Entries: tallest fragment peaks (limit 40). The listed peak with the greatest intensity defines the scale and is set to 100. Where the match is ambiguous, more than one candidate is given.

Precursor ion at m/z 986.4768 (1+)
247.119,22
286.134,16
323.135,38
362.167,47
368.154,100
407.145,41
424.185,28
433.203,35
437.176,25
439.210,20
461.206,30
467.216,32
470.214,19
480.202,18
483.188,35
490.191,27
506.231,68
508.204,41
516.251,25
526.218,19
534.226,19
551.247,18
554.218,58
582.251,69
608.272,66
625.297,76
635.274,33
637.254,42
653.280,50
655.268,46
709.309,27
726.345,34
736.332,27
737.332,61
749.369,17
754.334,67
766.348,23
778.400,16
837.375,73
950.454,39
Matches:
* GYFVDATTI (confident)
Mods: none | Formula: C46H67N9O15 | Precursor error: -6.2 ppm | Bonds covered: 5 of 8 | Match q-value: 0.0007 | Taxon: Homo sapiens
Assignments: int VDA (286.134) | int FVD (362.167) | b(3) (368.154) | int FVDA (433.203) | b(4) (467.216) | b(5) (582.251) | b(6)-H2O (635.274) | b(6) (653.280) | b(7)-H2O (736.332) | b(7) (754.334) | b(8)-H2O (837.375)

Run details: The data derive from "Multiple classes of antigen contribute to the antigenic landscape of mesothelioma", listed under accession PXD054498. Sampled organism(s): Homo sapiens. Peptides analyzed as is, no protease digest. Instrument = Bruker Daltonics timsTOF series.